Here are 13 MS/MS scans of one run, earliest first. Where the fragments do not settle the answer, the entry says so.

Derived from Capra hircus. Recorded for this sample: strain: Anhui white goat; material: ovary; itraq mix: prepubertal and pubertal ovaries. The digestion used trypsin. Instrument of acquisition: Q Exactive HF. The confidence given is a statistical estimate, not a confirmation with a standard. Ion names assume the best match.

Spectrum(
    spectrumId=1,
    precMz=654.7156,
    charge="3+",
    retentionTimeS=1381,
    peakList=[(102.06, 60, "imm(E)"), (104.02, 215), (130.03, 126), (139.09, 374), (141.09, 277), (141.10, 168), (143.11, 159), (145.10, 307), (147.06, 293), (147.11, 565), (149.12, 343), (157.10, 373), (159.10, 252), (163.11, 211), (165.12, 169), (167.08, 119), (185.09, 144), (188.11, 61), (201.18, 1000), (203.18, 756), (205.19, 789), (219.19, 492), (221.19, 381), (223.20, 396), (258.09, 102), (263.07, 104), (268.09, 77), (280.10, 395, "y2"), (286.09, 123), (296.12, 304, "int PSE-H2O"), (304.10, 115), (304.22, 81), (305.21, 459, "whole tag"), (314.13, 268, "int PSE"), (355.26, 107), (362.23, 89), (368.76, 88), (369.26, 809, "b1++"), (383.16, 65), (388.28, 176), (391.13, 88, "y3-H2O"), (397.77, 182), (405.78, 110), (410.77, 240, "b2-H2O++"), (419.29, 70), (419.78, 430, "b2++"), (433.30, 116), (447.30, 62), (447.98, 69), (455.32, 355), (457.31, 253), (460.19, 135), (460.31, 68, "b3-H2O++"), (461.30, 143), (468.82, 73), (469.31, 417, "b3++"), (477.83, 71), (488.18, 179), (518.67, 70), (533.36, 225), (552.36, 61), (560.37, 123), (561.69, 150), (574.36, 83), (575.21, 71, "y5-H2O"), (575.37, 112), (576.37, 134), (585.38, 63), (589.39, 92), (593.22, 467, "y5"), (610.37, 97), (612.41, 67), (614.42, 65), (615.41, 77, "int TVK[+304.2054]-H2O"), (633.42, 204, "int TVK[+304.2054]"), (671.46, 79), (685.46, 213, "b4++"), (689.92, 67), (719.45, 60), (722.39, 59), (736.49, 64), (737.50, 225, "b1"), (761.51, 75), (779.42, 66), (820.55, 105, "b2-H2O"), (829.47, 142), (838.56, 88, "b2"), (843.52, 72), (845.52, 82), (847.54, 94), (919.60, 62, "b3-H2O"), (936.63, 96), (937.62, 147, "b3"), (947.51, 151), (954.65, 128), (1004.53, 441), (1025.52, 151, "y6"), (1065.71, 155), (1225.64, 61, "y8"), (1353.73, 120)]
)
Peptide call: [+304.2054]-K[+304.2054]TVK[+304.2054]PSEC[+71.0371]S (prob. 30%)

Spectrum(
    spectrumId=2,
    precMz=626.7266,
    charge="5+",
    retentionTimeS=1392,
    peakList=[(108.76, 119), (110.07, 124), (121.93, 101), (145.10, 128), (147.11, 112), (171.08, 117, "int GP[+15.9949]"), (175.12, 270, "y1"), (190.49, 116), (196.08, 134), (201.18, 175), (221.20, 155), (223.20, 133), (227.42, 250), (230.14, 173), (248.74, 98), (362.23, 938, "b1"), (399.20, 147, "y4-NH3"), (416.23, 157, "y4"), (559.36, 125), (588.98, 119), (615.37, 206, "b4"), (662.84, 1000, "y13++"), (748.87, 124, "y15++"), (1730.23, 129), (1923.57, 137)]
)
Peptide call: [+304.2054]-GPVGSSGP[+15.9949]K[+304.2054]GGQGDP[+15.9949]GRP[+15.9949]GEP[+15.9949]GLP[+15.9949]GAR (prob. 35%)

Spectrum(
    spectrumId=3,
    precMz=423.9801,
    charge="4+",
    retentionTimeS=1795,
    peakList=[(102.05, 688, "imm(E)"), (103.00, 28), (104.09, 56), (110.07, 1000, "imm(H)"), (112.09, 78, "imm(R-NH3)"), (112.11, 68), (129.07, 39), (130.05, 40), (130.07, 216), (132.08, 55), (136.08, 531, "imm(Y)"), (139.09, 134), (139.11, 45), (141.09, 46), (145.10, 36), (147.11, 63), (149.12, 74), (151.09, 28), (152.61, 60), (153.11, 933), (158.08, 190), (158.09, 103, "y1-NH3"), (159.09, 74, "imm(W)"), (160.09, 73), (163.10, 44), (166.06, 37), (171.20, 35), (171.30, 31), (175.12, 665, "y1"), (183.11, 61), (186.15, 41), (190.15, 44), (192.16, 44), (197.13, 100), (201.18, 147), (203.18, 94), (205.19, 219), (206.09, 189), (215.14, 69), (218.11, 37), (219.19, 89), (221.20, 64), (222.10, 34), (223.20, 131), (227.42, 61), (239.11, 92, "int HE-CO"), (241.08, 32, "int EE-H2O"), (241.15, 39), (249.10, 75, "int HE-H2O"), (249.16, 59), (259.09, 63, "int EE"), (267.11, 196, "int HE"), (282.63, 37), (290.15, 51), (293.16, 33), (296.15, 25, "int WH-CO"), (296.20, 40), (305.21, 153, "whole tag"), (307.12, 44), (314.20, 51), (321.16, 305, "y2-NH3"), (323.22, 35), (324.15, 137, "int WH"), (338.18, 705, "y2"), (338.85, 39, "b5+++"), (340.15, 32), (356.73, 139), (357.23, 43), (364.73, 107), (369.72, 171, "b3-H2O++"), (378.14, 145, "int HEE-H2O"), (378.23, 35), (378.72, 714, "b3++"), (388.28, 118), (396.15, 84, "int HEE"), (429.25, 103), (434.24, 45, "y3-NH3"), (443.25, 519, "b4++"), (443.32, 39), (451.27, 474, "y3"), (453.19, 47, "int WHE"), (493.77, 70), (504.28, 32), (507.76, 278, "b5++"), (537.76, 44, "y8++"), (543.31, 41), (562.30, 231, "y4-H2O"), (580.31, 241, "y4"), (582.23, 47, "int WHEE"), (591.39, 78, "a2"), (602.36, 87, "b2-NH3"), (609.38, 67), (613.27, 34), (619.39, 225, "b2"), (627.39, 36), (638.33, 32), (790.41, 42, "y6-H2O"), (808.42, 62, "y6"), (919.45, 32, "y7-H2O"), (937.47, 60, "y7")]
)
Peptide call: K[+304.2054]WHEEVEIYR (prob. 60%); alternatively [+304.2054]-KWHEEVEIYR (prob. 40%)
The doubt is over which residue is modified.

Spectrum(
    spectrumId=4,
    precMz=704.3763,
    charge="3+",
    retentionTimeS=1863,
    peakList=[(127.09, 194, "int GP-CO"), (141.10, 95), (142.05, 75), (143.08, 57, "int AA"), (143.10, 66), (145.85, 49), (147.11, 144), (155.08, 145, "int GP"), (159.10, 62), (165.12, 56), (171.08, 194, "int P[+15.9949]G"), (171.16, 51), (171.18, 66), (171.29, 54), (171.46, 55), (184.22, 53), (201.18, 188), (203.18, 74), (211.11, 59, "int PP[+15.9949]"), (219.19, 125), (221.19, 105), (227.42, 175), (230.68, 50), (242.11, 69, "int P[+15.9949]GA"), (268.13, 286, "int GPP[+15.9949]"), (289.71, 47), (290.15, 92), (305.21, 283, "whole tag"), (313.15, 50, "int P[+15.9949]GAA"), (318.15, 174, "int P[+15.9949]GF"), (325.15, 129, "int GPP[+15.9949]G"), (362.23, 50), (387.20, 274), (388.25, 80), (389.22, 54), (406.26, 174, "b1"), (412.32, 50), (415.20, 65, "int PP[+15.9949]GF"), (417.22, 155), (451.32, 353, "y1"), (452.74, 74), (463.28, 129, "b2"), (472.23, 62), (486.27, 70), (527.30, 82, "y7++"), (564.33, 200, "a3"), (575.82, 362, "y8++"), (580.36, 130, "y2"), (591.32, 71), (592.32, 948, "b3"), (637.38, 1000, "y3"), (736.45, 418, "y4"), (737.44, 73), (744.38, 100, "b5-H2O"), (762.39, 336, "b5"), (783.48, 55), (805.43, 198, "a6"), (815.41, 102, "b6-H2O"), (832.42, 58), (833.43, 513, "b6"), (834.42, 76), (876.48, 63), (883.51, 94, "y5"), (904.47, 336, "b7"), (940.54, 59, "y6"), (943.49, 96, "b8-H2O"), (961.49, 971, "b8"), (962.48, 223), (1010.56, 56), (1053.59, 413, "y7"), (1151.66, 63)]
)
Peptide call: [+304.2054]-TGEP[+15.9949]GAAGPP[+15.9949]GFVGEK[+304.2054] (prob. 75%)

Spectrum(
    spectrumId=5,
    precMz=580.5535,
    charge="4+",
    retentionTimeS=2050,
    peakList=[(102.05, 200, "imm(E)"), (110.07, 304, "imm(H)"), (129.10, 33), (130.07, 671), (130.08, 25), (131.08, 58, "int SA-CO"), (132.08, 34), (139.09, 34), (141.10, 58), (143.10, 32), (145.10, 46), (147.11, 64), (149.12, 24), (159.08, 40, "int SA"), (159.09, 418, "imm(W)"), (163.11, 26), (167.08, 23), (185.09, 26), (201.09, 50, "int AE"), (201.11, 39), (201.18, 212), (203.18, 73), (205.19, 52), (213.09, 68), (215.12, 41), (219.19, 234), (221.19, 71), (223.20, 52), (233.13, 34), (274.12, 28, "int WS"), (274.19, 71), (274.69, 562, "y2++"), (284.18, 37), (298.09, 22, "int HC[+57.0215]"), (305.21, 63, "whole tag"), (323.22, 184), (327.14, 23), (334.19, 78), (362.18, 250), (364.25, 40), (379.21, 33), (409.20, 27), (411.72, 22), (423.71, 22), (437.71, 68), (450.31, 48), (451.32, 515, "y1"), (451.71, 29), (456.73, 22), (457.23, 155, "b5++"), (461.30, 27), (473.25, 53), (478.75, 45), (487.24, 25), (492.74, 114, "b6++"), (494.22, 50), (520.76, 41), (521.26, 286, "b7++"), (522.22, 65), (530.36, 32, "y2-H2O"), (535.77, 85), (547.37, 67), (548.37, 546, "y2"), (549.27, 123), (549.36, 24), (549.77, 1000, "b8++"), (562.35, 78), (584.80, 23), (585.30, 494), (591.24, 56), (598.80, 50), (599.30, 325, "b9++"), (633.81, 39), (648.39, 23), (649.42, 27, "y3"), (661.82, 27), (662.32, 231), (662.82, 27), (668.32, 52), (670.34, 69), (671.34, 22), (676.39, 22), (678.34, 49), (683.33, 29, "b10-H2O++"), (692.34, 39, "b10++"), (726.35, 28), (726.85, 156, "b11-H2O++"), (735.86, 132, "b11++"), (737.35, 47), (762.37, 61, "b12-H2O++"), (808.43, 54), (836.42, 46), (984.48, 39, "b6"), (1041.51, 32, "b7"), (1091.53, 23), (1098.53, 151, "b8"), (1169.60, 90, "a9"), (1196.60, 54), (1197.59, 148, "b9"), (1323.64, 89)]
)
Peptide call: [+304.2054]-Q[-17.0265]IHC[+57.0215]SAGGVWSAETPK[+304.2054] (prob. 70%)

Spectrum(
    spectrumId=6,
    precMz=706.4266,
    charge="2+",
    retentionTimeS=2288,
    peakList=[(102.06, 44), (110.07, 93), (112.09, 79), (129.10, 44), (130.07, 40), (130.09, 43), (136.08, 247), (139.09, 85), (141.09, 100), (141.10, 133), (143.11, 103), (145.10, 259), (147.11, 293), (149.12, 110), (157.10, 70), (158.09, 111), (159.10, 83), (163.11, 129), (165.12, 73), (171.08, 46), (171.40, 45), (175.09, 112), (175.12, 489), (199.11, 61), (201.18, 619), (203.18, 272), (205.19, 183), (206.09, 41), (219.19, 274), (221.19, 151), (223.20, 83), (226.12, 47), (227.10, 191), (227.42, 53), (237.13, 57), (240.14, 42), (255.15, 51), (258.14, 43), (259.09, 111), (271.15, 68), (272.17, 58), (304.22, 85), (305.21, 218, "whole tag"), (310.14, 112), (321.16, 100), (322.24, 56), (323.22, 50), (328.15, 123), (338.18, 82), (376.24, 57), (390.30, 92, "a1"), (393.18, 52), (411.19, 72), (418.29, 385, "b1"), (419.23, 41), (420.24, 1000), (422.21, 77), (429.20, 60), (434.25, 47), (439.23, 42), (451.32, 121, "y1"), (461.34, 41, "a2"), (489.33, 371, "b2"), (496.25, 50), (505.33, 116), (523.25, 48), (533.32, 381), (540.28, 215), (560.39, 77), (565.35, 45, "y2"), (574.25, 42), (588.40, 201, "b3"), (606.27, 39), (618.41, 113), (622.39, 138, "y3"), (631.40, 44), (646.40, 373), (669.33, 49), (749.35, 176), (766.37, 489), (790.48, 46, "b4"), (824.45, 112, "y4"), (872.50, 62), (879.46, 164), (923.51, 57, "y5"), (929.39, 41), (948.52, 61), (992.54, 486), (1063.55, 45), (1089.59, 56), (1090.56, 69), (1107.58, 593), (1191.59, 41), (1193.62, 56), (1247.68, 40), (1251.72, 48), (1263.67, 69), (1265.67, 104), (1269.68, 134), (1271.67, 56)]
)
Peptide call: [+304.2054]-LAVW[+15.9949]GNK[+304.2054] (prob. 40%)

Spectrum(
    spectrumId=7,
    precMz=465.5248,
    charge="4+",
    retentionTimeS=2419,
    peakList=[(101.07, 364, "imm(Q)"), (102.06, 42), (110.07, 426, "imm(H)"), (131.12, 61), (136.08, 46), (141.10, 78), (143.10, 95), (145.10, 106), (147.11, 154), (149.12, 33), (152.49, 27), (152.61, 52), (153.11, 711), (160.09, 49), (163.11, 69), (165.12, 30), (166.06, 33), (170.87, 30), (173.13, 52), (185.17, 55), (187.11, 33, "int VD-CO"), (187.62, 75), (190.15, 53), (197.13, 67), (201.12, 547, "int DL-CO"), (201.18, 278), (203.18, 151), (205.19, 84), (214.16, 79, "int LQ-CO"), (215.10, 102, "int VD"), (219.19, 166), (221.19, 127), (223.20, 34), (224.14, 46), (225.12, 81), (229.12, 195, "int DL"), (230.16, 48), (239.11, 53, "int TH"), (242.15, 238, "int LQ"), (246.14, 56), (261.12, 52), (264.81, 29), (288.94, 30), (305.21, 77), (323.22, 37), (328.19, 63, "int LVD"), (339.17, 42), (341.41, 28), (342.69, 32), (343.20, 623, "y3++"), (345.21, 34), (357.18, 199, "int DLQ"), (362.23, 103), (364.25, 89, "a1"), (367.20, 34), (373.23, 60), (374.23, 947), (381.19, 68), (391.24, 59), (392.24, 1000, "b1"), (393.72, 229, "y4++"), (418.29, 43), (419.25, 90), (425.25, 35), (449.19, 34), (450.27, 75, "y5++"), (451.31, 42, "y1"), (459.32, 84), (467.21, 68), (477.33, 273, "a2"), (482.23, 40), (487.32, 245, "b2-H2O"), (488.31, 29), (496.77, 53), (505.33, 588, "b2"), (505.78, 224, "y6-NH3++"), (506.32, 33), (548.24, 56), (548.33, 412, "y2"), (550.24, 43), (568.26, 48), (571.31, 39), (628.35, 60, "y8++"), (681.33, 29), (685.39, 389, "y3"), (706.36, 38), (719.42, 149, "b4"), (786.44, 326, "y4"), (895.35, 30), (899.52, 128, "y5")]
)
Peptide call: [+304.2054]-SLVDLQLTHN[-17.0265]K[+304.2054] (prob. 75%)

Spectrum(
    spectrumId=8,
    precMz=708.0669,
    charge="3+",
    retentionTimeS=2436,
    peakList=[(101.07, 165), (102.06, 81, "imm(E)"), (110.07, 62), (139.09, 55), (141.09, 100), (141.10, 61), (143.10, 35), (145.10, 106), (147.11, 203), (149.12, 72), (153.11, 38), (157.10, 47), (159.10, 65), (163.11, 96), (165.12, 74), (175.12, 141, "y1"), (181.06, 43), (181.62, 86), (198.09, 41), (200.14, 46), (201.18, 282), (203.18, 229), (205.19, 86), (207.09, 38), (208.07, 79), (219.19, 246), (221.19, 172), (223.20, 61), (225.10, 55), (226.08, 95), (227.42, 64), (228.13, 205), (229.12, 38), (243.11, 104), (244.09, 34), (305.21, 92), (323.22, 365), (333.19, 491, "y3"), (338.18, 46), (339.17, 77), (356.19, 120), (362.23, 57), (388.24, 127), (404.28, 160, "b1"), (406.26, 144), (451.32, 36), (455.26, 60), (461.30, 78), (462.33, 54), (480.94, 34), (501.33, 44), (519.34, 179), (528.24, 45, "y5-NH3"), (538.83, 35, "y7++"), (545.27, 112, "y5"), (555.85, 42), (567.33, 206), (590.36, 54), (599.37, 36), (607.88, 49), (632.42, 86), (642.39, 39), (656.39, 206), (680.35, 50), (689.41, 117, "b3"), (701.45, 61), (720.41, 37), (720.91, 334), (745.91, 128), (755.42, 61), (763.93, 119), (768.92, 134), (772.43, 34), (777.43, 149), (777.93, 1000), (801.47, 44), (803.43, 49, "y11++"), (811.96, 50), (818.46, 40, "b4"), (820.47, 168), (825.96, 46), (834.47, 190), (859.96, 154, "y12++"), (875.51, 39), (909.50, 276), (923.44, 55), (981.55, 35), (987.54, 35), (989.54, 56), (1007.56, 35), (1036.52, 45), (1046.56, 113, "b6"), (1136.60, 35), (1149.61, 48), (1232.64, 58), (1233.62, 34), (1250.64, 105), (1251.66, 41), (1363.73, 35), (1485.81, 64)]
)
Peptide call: [+304.2054]-VID[+57.0215]ELDVK[+304.2054]PDGTR (prob. 35%); alternatively [+304.2054]-VIDE[+57.0215]LDVK[+304.2054]PDGTR (prob. 5%)
The doubt is over which residue is modified.

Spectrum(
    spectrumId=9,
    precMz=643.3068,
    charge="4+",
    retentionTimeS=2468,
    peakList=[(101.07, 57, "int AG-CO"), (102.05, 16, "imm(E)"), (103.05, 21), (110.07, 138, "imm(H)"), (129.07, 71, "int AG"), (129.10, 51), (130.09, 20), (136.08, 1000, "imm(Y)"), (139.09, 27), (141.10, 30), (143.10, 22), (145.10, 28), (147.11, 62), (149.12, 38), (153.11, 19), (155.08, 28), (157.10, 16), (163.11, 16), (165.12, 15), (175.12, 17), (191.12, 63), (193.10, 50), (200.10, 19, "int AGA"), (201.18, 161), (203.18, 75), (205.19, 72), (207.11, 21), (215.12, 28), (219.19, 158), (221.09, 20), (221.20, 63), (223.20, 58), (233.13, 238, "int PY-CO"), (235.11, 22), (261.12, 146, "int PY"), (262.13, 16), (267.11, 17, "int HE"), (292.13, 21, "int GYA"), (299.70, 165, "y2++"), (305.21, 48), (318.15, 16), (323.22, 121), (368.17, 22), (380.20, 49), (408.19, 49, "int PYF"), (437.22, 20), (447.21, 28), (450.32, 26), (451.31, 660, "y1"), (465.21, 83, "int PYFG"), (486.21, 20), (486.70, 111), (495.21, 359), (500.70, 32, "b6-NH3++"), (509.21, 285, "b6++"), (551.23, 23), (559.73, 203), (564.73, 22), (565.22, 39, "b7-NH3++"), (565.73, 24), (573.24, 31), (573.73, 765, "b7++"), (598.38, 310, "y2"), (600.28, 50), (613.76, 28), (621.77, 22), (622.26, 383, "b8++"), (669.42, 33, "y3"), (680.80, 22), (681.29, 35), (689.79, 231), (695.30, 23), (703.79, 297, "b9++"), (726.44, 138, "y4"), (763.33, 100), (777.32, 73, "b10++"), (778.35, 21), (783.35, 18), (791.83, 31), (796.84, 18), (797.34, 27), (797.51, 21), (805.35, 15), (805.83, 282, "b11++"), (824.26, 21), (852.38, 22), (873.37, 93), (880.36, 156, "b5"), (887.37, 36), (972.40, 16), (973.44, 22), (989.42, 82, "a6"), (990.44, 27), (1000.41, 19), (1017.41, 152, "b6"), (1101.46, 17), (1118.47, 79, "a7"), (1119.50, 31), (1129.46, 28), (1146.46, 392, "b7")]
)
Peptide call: [+304.2054]-C[+57.0215]AC[+57.0215]SN[-17.0265]HEPYFGYAGAFK[+304.2054] (prob. 70%)

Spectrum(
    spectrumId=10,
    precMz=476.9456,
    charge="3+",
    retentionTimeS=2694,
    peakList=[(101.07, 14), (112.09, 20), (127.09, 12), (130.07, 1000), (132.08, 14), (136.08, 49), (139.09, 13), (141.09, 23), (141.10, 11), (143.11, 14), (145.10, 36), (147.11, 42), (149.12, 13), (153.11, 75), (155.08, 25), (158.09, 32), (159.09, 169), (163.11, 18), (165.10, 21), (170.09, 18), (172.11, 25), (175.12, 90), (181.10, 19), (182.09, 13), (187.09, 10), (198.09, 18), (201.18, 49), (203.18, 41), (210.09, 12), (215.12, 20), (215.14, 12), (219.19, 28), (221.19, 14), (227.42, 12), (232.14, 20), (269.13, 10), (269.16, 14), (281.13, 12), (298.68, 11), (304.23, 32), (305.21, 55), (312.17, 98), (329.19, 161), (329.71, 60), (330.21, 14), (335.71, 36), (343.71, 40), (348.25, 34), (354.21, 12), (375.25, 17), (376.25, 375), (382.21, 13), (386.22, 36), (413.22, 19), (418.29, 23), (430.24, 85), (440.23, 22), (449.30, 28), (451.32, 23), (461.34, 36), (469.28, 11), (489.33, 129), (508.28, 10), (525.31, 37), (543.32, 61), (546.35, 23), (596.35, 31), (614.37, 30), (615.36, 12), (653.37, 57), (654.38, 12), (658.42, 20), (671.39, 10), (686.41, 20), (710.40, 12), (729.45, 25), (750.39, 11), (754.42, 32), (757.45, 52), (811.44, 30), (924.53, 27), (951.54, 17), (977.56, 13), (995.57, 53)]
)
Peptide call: not identified

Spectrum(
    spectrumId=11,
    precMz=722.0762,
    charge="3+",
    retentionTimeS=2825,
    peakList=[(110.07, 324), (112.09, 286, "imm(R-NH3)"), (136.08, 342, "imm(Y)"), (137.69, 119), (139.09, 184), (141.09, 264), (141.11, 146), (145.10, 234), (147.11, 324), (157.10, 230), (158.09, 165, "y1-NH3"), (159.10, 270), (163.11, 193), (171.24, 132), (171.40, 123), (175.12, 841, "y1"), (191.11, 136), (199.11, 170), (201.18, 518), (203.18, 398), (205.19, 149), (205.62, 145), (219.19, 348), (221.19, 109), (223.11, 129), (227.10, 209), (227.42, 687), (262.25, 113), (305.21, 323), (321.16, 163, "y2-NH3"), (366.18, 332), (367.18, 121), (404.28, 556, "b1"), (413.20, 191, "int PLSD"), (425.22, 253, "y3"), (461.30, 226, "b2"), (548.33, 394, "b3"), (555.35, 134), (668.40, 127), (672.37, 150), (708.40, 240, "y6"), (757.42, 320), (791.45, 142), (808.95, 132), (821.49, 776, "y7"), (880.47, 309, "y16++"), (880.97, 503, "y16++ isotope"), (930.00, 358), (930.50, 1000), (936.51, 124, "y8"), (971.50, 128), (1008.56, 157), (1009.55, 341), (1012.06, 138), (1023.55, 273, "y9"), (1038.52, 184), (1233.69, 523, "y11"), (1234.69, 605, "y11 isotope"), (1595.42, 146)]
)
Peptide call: [+304.2054]-VGSPERPLSDLGLISYR with an M+1 precursor (prob. 99%)

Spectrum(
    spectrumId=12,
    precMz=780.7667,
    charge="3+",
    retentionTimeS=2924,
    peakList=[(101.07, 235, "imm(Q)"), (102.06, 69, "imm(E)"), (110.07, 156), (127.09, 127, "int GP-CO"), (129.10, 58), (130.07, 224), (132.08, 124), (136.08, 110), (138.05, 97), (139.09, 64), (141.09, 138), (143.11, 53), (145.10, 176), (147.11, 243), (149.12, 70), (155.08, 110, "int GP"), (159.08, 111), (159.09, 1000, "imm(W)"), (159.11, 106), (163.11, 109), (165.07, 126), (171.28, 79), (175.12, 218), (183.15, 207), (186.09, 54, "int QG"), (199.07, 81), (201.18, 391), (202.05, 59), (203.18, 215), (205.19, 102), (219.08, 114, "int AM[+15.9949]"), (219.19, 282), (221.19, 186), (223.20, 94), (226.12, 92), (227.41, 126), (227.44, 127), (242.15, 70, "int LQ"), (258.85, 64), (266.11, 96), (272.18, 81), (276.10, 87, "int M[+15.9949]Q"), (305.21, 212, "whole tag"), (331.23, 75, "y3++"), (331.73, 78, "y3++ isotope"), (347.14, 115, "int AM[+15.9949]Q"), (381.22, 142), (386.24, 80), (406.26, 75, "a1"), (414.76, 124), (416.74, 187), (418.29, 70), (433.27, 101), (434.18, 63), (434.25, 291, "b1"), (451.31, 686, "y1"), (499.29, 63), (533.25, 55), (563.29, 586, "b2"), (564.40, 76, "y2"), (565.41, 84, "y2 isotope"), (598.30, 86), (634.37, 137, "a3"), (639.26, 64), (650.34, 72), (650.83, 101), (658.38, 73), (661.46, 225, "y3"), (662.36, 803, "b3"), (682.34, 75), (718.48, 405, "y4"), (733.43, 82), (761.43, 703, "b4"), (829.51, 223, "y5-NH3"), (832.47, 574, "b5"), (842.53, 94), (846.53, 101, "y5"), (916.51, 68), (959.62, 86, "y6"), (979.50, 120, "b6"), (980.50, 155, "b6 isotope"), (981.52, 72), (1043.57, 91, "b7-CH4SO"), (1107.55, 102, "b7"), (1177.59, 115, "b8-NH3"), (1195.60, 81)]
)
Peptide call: [+304.2054]-EEVVAM[+15.9949]QSWLQGPLK[+304.2054] with an M+1 precursor (prob. 98%)

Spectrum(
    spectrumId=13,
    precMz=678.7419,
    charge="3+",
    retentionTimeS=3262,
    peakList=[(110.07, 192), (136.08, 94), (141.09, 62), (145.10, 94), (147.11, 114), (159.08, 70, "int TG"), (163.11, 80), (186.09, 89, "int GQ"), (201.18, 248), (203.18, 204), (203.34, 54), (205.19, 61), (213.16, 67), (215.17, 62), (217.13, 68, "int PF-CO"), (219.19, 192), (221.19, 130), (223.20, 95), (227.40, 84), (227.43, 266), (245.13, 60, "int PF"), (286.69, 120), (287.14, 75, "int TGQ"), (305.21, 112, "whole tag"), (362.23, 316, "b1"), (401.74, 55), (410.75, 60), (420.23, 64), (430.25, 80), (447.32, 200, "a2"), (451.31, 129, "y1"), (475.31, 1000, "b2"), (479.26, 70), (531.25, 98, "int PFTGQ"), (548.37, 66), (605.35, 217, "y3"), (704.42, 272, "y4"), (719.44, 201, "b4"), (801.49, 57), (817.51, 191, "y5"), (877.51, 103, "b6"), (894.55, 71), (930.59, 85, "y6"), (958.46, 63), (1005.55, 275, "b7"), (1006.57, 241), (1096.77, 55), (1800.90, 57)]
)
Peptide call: [+304.2054]-GIPFTGQVLLVD[-18.0106]GK[+304.2054] (prob. 90%)
Error: -4.7 ppm